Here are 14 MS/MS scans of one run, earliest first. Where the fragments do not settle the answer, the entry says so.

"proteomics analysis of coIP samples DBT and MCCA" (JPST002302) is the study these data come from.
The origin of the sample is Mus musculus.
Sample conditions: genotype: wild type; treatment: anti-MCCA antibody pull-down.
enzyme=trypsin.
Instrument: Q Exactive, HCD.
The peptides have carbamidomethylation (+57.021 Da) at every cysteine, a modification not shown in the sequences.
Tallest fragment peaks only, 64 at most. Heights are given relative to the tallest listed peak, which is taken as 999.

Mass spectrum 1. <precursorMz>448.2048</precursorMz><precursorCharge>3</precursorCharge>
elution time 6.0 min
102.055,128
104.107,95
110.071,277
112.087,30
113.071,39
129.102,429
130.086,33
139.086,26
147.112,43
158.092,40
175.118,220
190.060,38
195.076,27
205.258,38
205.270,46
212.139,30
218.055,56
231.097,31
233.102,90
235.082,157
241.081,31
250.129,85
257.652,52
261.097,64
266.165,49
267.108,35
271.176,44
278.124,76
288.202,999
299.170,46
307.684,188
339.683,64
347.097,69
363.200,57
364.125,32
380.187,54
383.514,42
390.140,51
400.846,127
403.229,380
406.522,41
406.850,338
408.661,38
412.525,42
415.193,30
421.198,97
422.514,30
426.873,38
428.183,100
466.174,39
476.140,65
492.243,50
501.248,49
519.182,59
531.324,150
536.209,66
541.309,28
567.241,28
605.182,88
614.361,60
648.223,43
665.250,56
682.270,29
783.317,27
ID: [Delta:H(2)C(2)]-NHEEEM[Oxidation]KDLR
Match probability: 0.90
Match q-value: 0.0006
Observed mass: 1341.593 Da
Order not fixed by the main ion series: N1-H2
Identified fragments: 288.202 = y2; 403.229 = y3; 110.071 = imm. H; 175.118 = y1; 307.684 = y5-CH4SO 2+; 531.324 = y4; 102.055 = imm. E; 250.129 = a2; 278.124 = b2; 536.209 = b4; 261.097 = b2-NH3; 339.683 = y5 2+; 614.361 = y5-CH4SO; 519.182 = b4-NH3; 665.250 = b5; 257.652 = y4-NH3 2+; 390.140 = b3-NH3; 266.165 = y4 2+; 271.176 = y2-NH3; 648.223 = b5-NH3; 158.092 = y1-NH3; 113.071 = a1; 426.873 = parent-CH4SO 3+; 267.108 = internal HE; 112.087 = imm. R-NH3

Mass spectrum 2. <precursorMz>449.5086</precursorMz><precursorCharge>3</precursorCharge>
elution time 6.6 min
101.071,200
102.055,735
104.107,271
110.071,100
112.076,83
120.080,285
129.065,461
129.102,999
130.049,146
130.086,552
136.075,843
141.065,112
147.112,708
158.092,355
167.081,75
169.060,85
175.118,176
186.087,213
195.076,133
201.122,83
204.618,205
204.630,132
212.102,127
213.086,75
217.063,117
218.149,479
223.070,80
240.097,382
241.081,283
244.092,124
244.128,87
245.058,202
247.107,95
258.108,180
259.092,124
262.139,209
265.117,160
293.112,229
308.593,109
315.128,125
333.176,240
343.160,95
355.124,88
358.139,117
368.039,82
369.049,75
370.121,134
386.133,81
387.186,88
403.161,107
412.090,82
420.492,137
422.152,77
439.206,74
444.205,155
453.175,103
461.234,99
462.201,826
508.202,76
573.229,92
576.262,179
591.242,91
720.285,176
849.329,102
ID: NAEQFKDQADK with an iron(III) ion in place of three protons (+52.911 Da); the site is not settled
Match probability: 0.90
Observed mass: 1345.504 Da
Identified fragments: 129.102 = y1-H2O; 147.112 = y1; 130.086 = y1-NH3; 158.092 = a2; 120.080 = imm. F; 333.176 = y3; 186.087 = b2; 262.139 = y2; 101.071 = imm. Q; 576.262 = y5; 444.205 = y4-NH3; 315.128 = internal DQA; 461.234 = y4; 244.128 = y2-H2O; 169.060 = b2-NH3; 368.039 = b3; 386.133 = b6 2+

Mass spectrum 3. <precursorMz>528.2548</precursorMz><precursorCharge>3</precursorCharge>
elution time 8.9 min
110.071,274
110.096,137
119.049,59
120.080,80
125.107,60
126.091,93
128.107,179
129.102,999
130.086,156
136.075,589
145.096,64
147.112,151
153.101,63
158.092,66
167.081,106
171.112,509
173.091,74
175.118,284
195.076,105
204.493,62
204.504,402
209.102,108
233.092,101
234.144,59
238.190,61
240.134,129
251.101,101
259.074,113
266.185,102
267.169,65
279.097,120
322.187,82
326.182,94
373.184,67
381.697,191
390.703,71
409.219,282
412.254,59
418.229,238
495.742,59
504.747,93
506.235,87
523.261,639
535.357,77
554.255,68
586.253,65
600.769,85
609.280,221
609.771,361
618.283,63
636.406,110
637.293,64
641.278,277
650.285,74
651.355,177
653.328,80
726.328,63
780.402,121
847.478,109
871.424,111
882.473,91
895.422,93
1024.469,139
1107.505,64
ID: [Acetyl]-LKQM[Oxidation]EDEKNSFR
Match probability: 0.85
Elemental formula: C66H107N19O24S
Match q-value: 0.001
Observed mass: 1581.743 Da
Order not fixed by the main ion series: L1-K2
Identified fragments: 523.261 = y4; 175.118 = y1; 409.219 = y3; 641.278 = y10-H2O 2+; 381.697 = y6-H2O 2+; 128.107 = a1; 651.355 = y5; 1024.469 = y8; 780.402 = y6; 266.185 = b2-H2O; 326.182 = y5 2+; 895.422 = y7; 506.235 = y4-NH3; 322.187 = y2; 120.080 = imm. F; 650.285 = y10 2+; 390.703 = y6 2+; 554.255 = y9-CH4SO 2+; 158.092 = y1-NH3; 267.169 = b2-NH3; 586.253 = y9 2+; 1107.505 = y9-CH4SO; 618.283 = y10-CH4SO 2+; 412.254 = b3

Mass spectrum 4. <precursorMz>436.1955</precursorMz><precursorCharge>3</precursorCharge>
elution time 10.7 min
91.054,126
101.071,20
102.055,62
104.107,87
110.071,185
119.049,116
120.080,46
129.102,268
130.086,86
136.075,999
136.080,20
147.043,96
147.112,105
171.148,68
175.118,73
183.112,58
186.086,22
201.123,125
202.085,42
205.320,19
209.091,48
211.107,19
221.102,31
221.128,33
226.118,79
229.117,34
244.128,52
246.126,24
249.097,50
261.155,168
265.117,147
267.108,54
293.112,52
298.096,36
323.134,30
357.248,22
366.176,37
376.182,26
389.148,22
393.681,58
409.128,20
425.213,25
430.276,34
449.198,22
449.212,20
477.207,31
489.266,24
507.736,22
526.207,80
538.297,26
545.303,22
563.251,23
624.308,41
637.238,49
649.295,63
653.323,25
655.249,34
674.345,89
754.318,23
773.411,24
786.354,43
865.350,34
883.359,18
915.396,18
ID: ETTSTHCGPSTK with an M+1 precursor
Match probability: 0.35
Close rivals: SHQ[Deamidated]HYDLSYR - 0.15
Different peptides fit this precursor.
Observed mass: 1305.565 Da (M+1 peak)
Identified fragments, taking the likeliest candidate: 129.102 = y1-H2O; 110.071 = imm. H; 147.112 = y1; 130.086 = y1-NH3; 649.295 = y6; 102.055 = a1; 393.681 = y7 2+; 786.354 = y7; 489.266 = y5

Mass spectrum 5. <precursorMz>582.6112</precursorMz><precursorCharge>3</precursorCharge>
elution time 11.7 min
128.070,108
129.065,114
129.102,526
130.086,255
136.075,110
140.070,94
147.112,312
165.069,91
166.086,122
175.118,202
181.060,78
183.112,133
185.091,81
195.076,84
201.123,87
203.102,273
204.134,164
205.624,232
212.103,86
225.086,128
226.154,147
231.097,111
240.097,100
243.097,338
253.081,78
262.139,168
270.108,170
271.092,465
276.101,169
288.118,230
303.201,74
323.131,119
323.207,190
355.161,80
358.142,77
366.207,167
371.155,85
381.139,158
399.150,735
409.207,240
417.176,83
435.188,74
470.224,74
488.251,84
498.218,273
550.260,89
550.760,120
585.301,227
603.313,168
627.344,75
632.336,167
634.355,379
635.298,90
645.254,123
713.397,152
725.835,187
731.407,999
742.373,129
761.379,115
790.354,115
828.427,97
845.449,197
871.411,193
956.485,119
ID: [Delta:H(2)C(2)]-EDQVM[Oxidation]QQNPPKFDK
Match probability: 0.90
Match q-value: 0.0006
Observed mass: 1744.812 Da
Order not fixed by the main ion series: E1-D2, P10-K11
Identified fragments: 731.407 = y6; 399.150 = b3; 129.102 = y1-H2O; 271.092 = b2; 634.355 = y5; 243.097 = a2; 147.112 = y1; 498.218 = b4; 130.086 = y1-NH3; 409.207 = y3; 585.301 = internal PPKFD; 845.449 = y7; 323.207 = internal PPK; 276.101 = internal M[Oxidation]Q; 262.139 = y2; 366.207 = y6 2+; 381.139 = b3-H2O; 713.397 = y6-H2O; 226.154 = internal PK; 645.254 = b5; 956.485 = y8-NH3; 128.070 = a1; 828.427 = y7-NH3; 212.103 = internal NP; 371.155 = a3; 488.251 = internal PKFD; 253.081 = b2-H2O; 470.224 = a4

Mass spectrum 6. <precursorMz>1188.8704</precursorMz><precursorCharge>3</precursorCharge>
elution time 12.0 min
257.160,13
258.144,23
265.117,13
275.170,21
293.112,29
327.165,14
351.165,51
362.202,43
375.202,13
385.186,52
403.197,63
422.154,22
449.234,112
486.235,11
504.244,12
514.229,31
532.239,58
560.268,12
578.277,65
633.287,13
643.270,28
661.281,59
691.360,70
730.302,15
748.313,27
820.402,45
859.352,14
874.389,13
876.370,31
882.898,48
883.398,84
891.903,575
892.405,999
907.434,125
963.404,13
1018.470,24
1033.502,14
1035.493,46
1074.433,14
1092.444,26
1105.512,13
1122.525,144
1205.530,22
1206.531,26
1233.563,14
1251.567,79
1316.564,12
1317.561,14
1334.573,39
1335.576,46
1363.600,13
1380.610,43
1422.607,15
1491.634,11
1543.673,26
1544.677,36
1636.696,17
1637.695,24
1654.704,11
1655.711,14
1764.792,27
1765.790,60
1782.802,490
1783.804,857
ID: not identified
Observed mass: 3563.589 Da

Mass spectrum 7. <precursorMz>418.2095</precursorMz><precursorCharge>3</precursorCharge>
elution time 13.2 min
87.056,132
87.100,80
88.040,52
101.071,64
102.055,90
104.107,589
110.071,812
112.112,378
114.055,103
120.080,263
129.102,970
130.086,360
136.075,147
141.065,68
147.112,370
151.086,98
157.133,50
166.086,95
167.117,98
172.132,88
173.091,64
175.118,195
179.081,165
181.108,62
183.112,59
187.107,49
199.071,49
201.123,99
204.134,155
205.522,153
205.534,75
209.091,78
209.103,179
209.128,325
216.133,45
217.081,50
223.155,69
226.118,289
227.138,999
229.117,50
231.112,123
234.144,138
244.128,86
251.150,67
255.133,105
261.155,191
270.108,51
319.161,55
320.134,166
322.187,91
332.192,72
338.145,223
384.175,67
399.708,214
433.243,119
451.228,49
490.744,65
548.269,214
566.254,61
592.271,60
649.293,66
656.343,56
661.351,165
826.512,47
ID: [Delta:H(2)C(2)]-DLEAHIDTANK
Match probability: 0.85
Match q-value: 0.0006
Observed mass: 1251.607 Da
Order not fixed by the main ion series: D1-L2
Identified fragments: 227.138 = a2; 129.102 = y1-H2O; 110.071 = imm. H; 147.112 = y1; 130.086 = y1-NH3; 338.145 = internal EAH; 399.708 = y7 2+; 548.269 = y5; 261.155 = y2; 320.134 = internal EAH-H2O; 661.351 = y6; 87.056 = imm. N; 433.243 = y4; 255.133 = b2; 114.055 = a1; 322.187 = internal AHI; 102.055 = imm. E; 244.128 = y2-NH3; 332.192 = y3; 384.175 = b3; 490.744 = y9-H2O 2+; 592.271 = b5; 88.040 = imm. D; 451.228 = internal LEAH

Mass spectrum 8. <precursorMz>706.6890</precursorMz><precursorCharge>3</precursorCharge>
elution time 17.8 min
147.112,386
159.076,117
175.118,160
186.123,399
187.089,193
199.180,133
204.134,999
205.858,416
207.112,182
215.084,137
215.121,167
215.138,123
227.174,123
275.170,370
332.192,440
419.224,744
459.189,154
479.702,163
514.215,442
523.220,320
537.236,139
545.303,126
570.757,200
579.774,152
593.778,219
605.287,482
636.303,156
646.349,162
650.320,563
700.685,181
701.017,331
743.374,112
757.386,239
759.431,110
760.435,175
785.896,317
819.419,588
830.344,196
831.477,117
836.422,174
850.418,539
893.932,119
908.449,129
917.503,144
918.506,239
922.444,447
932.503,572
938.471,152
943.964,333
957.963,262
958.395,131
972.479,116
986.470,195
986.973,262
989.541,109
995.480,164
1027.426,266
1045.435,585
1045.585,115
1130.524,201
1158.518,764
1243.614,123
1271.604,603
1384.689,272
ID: not identified
Observed mass: 2117.045 Da

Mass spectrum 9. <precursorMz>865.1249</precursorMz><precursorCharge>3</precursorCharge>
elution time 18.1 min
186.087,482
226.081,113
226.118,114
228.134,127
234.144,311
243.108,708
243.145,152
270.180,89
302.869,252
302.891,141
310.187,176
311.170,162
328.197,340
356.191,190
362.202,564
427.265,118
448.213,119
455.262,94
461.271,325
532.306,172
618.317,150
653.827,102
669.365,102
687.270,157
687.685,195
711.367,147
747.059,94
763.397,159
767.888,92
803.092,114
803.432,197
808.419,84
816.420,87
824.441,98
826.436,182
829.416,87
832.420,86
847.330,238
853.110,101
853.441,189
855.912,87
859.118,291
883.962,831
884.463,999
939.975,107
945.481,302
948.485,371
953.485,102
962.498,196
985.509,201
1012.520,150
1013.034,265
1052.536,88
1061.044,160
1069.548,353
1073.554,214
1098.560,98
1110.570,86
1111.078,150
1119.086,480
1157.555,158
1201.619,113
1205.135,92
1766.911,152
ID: GQGIVNKEPSVIGRPDFEHAVGASK with an M+1 precursor
Match probability: 0.99
Elemental formula: C113H182N34O36
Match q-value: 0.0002
Observed mass: 2592.353 Da (M+1 peak)
Order not fixed by the main ion series: G1-Q2, P9-R14, P15-D16, F17-E18, G22-A23, S24-K25
Identified fragments: 884.463 = y17 2+ 13C; 883.962 = y17 2+; 243.108 = b3; 362.202 = y4; 186.087 = b2; 1119.086 = y21 2+; 948.485 = y18 2+; 1069.548 = y20 2+; 328.197 = a4; 461.271 = y5; 234.144 = y2; 945.481 = y9; 859.118 = parent-NH3 3+; 803.432 = y23 3+ 13C; 962.498 = b18 2+; 356.191 = b4; 826.436 = b8; 532.306 = y6; 1061.044 = y20-NH3 2+; 1157.555 = y11; 1766.911 = y17; 243.145 = internal NK; 1111.078 = y21-NH3 2+ 13C; 1012.520 = y19 2+; 228.134 = internal AVG; 427.265 = a5; 803.092 = y23 3+; 226.081 = b3-NH3; 939.975 = y18-NH3 2+; 669.365 = y7; 953.485 = b18-H2O 2+; 824.441 = b16 2+; 455.262 = b5; 270.180 = internal GIV; 1110.570 = y21-NH3 2+

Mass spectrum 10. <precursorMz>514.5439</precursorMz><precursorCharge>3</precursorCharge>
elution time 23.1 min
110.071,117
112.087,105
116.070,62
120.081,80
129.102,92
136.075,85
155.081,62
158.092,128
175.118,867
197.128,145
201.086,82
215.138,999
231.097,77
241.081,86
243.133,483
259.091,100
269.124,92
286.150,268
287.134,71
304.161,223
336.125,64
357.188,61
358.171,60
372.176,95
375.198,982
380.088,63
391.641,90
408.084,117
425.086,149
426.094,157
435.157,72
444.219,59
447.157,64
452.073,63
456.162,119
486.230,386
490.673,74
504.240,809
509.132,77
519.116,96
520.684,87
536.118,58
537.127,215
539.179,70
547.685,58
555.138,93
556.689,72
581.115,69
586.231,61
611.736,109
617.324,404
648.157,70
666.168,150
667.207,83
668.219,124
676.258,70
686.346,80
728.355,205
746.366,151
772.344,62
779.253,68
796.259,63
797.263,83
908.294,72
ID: IEELEEEIEAER with an iron(III) ion in place of three protons (+52.911 Da) (unlocalised)
Match probability: 0.45
Close rivals: IEELEEELEAER with an iron(III) ion in place of three protons (+52.911 Da); the site is not settled - 0.45
I/L variants: identical fragment masses.
Observed mass: 1540.610 Da
Identified fragments, taking the likeliest candidate: 215.138 = a2; 375.198 = y3; 175.118 = y1; 504.240 = y4; 243.133 = b2; 617.324 = y5; 486.230 = y4-H2O; 286.150 = y2-H2O; 304.161 = y2; 728.355 = y6-H2O; 746.366 = y6; 425.086 = internal ELE[Cation:Fe]; 158.092 = y1-NH3; 112.087 = imm. R-NH3; 259.091 = internal EE; 372.176 = b3; 241.081 = internal EE-H2O; 667.207 = b5; 201.086 = internal EA; 231.097 = internal EE-CO; 287.134 = y2-NH3; 796.259 = b6; 357.188 = y3-H2O; 358.171 = y3-NH3

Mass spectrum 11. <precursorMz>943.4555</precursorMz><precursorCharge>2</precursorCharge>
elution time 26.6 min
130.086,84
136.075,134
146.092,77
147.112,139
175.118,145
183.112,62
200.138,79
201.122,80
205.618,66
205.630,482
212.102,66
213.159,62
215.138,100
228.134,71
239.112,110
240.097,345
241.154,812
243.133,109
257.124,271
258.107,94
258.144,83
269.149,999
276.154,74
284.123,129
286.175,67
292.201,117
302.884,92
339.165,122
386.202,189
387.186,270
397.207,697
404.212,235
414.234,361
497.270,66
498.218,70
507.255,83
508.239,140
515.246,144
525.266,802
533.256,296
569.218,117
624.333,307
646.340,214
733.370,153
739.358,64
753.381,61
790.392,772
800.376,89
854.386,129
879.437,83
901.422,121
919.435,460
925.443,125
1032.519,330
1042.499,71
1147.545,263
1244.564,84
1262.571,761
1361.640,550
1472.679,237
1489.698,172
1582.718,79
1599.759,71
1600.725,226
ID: [Delta:H(2)C(2)]-LEQQVDDLEGSLEQEK
Match probability: 0.80
Observed mass: 1884.896 Da
Identified fragments: 269.149 = b2; 241.154 = a2; 525.266 = b4; 790.392 = y7; 1262.571 = y11; 397.207 = b3; 1361.640 = y12; 919.435 = y8; 240.097 = internal EQ-H2O; 1032.519 = y9; 624.333 = b5; 533.256 = y4; 257.124 = internal QQ; 387.186 = y3-NH3; 1147.545 = y10; 1472.679 = y13-NH3; 404.212 = y3; 1600.725 = y14-NH3; 646.340 = y5; 386.202 = y3-H2O; 1489.698 = y13; 733.370 = y6; 515.246 = y4-H2O; 508.239 = b4-NH3; 147.112 = y1; 854.386 = b7; 901.422 = y8-H2O; 243.133 = internal LE; 215.138 = internal LE-CO; 258.107 = internal EQ; 800.376 = y14-H2O 2+; 130.086 = y1-NH3; 1244.564 = y11-H2O; 258.144 = y2-H2O; 507.255 = b4-H2O; 201.122 = internal SL; 200.138 = internal QV-CO; 276.154 = y2; 228.134 = internal QV; 1599.759 = y14-H2O; 497.270 = a4; 739.358 = b6; 183.112 = internal SL-H2O

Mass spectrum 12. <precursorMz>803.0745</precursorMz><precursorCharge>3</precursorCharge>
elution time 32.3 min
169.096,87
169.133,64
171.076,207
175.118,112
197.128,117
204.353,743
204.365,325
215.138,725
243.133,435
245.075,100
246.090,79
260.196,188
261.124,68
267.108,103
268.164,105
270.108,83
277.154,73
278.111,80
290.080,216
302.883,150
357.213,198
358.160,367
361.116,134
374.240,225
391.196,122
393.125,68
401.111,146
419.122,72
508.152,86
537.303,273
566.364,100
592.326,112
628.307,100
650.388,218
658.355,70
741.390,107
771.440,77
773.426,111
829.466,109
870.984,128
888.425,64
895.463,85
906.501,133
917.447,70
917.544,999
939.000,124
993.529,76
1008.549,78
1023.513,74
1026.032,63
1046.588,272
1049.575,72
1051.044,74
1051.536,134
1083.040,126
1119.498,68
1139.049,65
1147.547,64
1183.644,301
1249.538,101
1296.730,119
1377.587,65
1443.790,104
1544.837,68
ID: none found
Observed mass: 2406.202 Da

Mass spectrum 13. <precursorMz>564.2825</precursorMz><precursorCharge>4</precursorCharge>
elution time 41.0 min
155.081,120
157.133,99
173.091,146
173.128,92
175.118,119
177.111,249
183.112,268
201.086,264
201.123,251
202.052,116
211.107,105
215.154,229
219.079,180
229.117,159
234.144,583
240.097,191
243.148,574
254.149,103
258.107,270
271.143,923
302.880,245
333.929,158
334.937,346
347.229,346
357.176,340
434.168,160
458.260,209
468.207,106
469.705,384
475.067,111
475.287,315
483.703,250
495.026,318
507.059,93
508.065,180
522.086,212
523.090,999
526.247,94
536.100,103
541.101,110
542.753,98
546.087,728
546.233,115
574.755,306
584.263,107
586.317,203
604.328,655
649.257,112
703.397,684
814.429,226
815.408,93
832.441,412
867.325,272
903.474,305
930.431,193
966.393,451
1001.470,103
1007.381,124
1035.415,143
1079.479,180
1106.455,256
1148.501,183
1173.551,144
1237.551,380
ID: AM[Oxidation]DFDRDVLSALAEVEQLSK with an M+1 precursor
Match probability: 0.99
Elemental formula: C96H157N25O35S
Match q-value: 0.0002
Observed mass: 2253.101 Da (M+1 peak)
Order not fixed by the main ion series: A1-M2, D3-D7, S10-A11, S19-K20
Identified fragments: 703.397 = y6; 604.328 = y5; 234.144 = y2; 966.393 = b8; 832.441 = y7; 1237.551 = b11; 347.229 = y3; 357.176 = internal VEQ; 475.287 = y4; 574.755 = b10-H2O 2+; 903.474 = y8; 867.325 = b7; 483.703 = b8 2+; 814.429 = y7-H2O; 458.260 = y4-NH3; 586.317 = y5-H2O; 1148.501 = b10-H2O; 219.079 = b2; 1079.479 = b9; 434.168 = b7 2+; 1173.551 = b11-CH4SO; 155.081 = b2-CH4SO; 1001.470 = b18-H2O 2+; 815.408 = y7-NH3

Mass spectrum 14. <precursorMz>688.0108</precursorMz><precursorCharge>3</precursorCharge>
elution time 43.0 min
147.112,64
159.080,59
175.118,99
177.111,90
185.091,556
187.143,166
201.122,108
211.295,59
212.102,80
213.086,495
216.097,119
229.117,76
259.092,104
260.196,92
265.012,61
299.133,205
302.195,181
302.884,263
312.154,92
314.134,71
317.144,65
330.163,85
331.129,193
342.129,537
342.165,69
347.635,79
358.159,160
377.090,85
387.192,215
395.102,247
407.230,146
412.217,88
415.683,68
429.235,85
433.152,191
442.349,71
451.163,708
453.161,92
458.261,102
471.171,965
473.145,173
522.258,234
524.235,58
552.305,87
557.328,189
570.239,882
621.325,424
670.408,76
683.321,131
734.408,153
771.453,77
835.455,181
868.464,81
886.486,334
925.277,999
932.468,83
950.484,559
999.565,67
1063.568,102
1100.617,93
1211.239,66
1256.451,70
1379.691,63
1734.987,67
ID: [Delta:H(2)C(2)]-DAEEVISQTIDTIVDM[Oxidation]IK
Match probability: 0.90
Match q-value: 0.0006
Observed mass: 2061.011 Da
Order not fixed by the main ion series: D1-A2, S7-T9
Identified fragments: 471.171 = b4; 570.239 = b5; 950.484 = y8; 185.091 = a2; 342.129 = b3; 213.086 = b2; 621.325 = y5; 886.486 = y8-CH4SO; 522.258 = y4; 299.133 = internal SQT-H2O; 557.328 = y5-CH4SO; 835.455 = y7; 358.159 = internal EEV; 734.408 = y6; 407.230 = y3; 683.321 = b6; 216.097 = internal SQ; 201.122 = internal IS; 259.092 = internal EE; 1063.568 = y9; 458.261 = y4-CH4SO; 1100.617 = y10-CH4SO; 312.154 = internal TID-H2O; 453.161 = b4-H2O; 260.196 = y2; 330.163 = internal TID; 429.235 = internal EVIS; 932.468 = y8-H2O; 771.453 = y7-CH4SO; 229.117 = internal EV; 670.408 = y6-CH4SO; 314.134 = a3; 999.565 = y9-CH4SO; 317.144 = internal SQT; 147.112 = y1; 1379.691 = y12